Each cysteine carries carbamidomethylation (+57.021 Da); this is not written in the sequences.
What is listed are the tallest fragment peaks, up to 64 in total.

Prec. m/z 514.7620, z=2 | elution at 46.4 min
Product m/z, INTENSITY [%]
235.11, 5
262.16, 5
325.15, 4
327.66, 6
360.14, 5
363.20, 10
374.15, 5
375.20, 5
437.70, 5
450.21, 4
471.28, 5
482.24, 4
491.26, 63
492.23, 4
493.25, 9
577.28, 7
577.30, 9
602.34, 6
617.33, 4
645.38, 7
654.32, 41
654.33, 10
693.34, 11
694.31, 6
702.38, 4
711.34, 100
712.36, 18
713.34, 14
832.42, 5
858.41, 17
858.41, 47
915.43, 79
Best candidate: LGFGYQTSR (confidence 0.99)
Calculated monoisotopic mass: 1027.5087 Da; Cleavages seen: 6 of 8; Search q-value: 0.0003; Precursor neutral mass: 1027.509 Da
Peak annotations:
y3 363.20
y4 491.26
y5 654.32
y6 711.34
y7 858.41
y8 915.43
b4 375.20
y6-NH3 694.31

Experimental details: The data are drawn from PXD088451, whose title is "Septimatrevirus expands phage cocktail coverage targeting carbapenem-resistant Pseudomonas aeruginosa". Digestion enzyme: trypsin. Instrument for these spectra: timsTOF HT.